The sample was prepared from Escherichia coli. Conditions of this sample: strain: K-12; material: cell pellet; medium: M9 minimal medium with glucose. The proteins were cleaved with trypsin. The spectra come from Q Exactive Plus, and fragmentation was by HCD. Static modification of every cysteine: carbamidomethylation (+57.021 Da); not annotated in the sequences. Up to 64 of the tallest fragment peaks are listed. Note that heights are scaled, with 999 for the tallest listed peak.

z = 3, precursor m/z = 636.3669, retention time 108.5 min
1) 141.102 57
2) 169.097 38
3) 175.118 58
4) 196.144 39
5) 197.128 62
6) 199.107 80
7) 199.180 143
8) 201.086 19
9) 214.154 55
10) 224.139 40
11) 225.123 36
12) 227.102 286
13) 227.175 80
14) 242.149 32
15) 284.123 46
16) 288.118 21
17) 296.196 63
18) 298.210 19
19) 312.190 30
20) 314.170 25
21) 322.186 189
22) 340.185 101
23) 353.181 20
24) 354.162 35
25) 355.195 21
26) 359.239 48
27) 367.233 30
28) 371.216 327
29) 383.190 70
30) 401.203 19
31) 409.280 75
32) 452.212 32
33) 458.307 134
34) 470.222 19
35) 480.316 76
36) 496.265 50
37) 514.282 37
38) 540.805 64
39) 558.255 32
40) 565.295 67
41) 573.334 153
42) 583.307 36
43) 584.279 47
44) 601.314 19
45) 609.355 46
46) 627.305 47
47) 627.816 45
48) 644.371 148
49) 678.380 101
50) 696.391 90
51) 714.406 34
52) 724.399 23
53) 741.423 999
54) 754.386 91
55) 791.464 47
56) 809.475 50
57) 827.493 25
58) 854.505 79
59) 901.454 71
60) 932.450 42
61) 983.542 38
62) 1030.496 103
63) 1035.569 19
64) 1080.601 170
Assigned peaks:
int PA-CO	141.10
int PA	169.10
y1	175.12
int PE-CO	199.11
a2	199.18
int AE	201.09
int PE	227.10
b2	227.18
int PAD	284.12
int AES	288.12
b3	298.21
int IAE	314.17
int LPE	340.19
y3	359.24
y7^2	371.22
int PADV	383.19
int IAES	401.20
y4	458.31
b5	514.28
y10^2	540.81
y5	573.33
b6-H2O	609.36
y6	644.37
b7-H2O	696.39
b7	714.41
y7-NH3	724.40
y7	741.42
b8-H2O	809.48
b8	827.49
y8	854.51
y9	983.54
b10-H2O	1035.57
y10	1080.60
Hits: {"IIAESISLPEIPADVLAR": "99%"}
Theoretical neutral mass: 1906.0775 Da
Mass error: +0.7 ppm
Share of listed intensity explained: 68%
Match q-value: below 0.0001
Species: Escherichia coli
Likely interfering peptide: QLEFGLFDFR, 2+, precursor 636.33. Ions: b2 242.15, y2 322.19, y4 584.28, y6 754.39, y7 901.45, y8 1030.50